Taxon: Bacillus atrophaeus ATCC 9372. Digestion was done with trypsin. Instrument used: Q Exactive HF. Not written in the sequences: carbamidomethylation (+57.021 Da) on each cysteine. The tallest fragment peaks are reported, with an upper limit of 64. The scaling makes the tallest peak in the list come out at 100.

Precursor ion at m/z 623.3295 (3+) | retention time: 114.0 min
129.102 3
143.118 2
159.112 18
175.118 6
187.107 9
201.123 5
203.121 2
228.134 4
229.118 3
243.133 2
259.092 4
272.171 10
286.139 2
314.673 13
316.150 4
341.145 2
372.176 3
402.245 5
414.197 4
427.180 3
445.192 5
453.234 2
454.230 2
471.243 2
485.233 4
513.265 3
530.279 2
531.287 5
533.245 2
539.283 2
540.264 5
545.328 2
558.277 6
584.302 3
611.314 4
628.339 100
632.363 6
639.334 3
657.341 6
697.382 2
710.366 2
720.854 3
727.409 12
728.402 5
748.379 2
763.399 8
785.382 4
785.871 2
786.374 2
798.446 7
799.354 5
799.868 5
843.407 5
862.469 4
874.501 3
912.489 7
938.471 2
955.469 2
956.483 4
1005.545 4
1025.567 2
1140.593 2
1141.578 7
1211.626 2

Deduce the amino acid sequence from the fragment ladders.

Taking the precursor at m/z 623.3295 with its charge of 3+, we get a neutral mass of 1866.967 Da.

y ladder, starting at 19.018 for water plus a proton, read from the C-terminus:
y1 175.118: +156.100 = R
y3 402.245: +227.127 = maybe A + R, or L/I + N, or Q + V; order not shown
y4 531.287: +129.042 = E
y5 628.339: +97.052 = P
y6 727.409: +99.070 = V
y7 798.446: +71.037 = A
y8 912.489: +114.043 = N
y9 1025.567: +113.078 = L/I
y10 1140.593: +115.026 = D
y11 1211.626: +71.033 = A
Final y -> MH+: 656.35 = an unassigned stretch

Stepping through the b ions from the N-terminus, beginning from a proton (1.007):
b2 187.107: +186.100 = maybe S + V; order not shown
b3 316.150: +129.043 = E
b4 445.192: +129.042 = E
b5 558.277: +113.085 = L/I
b6 657.341: +99.064 = V
b 843.407: +186.066 = maybe W, or A + D, or E + G; order not shown
b 956.483: +113.076 = L/I
b 1141.578: +185.095 = maybe A + N, or G + Q; order not shown

Partial sequence: [186.100]EELVADLNAVPE[227.127]R. I and L are not distinguished.

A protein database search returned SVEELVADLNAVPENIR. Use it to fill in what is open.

- SV: calculated 186.100, observed 186.100
- NI: calculated 227.127, observed 227.127
The peptide's calculated mass is 1866.969 Da.

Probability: 99%
Assignments: y5+ at 628.34; a2+ at 159.11; y5++ at 314.67; y6+ at 727.41; b2+ at 187.11; y8+ at 912.49; y7+ at 798.45; b11+ at 1141.58; b6+ at 657.34; y1+ at 175.12; b5+ at 558.28; y4+ at 531.29; b4+ at 445.19; b8+ at 843.41; y3+ at 402.25; b5-H2O+ at 540.26; internal-VE-CO at 201.12; internal-ADLN at 414.20; y5-NH3+ at 611.31; b9+ at 956.48; b3+ at 316.15; internal-LN at 228.13; internal-EE at 259.09; internal-EEL at 372.18; internal-VE at 229.12; b6-H2O+ at 639.33; b4-H2O+ at 427.18; internal-PEN at 341.15; y10+ at 1140.59; internal-VAD at 286.14; y9+ at 1025.57; internal-PENI at 454.23; b7-H2O+ at 710.37; internal-EL at 243.13; y11+ at 1211.63; internal-VEEL at 471.24; a5+ at 530.28; b9-H2O+ at 938.47